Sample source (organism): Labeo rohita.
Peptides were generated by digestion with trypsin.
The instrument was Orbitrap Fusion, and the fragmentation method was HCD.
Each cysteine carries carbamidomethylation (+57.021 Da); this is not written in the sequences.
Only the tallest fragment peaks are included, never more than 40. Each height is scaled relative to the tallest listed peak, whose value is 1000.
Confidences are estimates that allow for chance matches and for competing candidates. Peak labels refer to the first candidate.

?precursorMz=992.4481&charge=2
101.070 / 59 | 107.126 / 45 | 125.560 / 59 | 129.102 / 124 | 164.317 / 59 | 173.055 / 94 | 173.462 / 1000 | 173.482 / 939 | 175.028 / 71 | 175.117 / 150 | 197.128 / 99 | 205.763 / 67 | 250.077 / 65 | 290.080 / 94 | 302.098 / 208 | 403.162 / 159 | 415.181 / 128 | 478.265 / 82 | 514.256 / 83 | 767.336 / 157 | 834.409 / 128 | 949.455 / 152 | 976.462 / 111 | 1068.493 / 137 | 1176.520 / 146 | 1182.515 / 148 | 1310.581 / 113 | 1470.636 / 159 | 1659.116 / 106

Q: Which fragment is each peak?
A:
101.070  imm. Q
129.102  y1-H2O
173.055  b2
302.098  b3
403.162  internal-LCE
415.181  b4
478.265  y4
514.256  b5
767.336  y6
949.455  y8-H2O
1068.493  y9
1310.581  y11
1470.636  y12

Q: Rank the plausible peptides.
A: GDEIVCQNTSLCESPFK
Estimated probability: 99%